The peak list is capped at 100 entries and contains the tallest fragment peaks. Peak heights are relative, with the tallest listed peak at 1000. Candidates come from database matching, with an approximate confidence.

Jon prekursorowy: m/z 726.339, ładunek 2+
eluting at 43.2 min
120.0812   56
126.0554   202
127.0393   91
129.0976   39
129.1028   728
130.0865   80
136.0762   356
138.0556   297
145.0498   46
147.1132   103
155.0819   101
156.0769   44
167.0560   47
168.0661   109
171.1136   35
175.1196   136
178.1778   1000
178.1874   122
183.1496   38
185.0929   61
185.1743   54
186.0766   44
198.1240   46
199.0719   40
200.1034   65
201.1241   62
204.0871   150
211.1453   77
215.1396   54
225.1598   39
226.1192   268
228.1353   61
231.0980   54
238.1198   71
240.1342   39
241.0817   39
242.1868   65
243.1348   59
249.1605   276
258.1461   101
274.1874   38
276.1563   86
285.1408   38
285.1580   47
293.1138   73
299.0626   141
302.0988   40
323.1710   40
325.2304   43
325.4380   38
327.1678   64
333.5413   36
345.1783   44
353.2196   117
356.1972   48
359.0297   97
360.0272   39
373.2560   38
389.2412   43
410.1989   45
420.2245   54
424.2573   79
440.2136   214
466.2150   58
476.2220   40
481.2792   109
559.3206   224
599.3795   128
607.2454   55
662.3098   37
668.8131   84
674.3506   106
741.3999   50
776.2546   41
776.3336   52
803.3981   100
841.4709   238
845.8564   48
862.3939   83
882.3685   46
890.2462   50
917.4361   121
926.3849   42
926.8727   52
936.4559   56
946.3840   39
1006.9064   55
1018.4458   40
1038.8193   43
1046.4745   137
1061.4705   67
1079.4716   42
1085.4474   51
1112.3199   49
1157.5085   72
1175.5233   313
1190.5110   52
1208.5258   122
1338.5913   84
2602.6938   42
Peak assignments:
imm Y 136.0762
y1+ 175.1196
a2+ 249.1605
y2+ 274.1874
int(EDG) 302.0988
y3+ 373.2560
y5+ 559.3206
y6+ 674.3506
y7+ 803.3981
y8+ 917.4361
y9+ 1046.4745
y10-H2O+ 1157.5085
y10+ 1175.5233
y11+ 1338.5913
Putative peptide: LYEENEDGEVVR (confidence 0.99)
Calculated monoisotopic mass: 1450.6576 Da; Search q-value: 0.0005; Neutral mass: 1450.663 Da; Specificity: one end was not made by the enzyme; Residues whose order the peaks leave open: G8-E9

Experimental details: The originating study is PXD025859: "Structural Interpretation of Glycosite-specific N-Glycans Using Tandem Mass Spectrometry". Recorded for this sample: organism: Mus musculus; material: brain; treatment: fucosidase. For digestion, trypsin was used. Instrument: Orbitrap Fusion Lumos; fragmentation: HCD.